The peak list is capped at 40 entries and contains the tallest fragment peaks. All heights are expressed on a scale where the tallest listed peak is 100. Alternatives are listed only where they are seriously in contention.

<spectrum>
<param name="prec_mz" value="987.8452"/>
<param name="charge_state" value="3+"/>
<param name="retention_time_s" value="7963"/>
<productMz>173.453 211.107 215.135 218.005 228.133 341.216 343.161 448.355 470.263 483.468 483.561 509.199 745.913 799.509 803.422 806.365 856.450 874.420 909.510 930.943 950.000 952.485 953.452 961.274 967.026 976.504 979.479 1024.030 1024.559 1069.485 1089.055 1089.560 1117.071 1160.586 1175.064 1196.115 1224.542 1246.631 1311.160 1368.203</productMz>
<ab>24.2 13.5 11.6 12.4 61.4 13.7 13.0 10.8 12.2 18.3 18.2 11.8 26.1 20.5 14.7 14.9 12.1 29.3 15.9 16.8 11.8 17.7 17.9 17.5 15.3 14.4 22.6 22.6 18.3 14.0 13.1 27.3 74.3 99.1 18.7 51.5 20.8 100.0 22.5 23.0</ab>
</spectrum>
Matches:
* LNLETASGENDLVDSGLRYDLTLPLSR | good, 90%
Modifications: none; Theoretical neutral mass: 2960.5091 Da; Precursor mass error: +1.6 ppm; Bond coverage: 12 of 26; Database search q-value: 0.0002; Order not shown by the fragments: L1-N2, G8-E9, L12-V13, S15-D20, L21-R27
What each peak is: 799.509: y7, 745.913: y13^2, 803.422: y14^2, 909.510: y16^2, 967.026: y17^2, 1024.030: y18^2, 1117.071: y20^2, 1160.586: y21^2, 1196.115: y22^2, 1246.631: y23^2, 1311.160: y24^2, 228.133: b2, 341.216: b3, 470.263: b4, 211.107: b2-NH3, 343.161: int NDL

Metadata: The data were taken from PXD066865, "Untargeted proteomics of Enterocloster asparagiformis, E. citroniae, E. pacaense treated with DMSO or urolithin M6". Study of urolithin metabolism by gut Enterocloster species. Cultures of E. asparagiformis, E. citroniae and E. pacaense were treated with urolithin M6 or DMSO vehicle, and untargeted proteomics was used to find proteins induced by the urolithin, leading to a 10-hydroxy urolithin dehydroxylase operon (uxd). Conditions of this sample: material: cell lysate; treatment: vehicle (DMSO); time: 4 h. The digest was prepared with trypsin. Instrument used: Orbitrap Fusion.